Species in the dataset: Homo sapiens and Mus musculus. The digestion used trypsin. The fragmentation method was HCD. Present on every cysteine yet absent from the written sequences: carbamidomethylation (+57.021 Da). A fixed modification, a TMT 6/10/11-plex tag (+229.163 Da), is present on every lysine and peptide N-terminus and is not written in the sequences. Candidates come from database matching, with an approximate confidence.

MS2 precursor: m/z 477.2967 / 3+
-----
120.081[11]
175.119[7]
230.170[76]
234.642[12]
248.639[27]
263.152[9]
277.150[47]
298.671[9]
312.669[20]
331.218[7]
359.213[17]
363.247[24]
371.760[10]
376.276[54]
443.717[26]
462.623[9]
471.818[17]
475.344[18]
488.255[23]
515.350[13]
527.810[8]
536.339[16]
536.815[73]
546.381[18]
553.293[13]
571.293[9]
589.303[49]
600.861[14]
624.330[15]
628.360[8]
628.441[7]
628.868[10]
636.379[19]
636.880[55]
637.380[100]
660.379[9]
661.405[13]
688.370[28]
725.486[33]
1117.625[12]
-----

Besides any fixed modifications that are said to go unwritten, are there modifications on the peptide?
Negative.

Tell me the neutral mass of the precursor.
1428.868 Da; that is (m/z − 1.00728) times 3.

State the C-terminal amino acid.
Lysine, symbol K.

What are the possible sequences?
{"EETVPLRK": 0.99}

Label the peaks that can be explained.
230.170  whole tag
376.276  y1
589.303  b3
725.486  y4-NH3
688.370  b4
363.247  y4-NH3^2
488.255  b2
359.213  b1
471.818  y6^2
536.339  y7^2
515.350  y2-NH3
371.760  y4^2
660.379  a4
571.293  b3-H2O
527.810  b7^2
628.441  y3-NH3
331.218  a1
Looks chimeric with: EHGAFDAVK, 3+, precursor 477.94. Ions: y2 475.344, y3 546.381, b3 553.293, b4 624.330, y4 661.405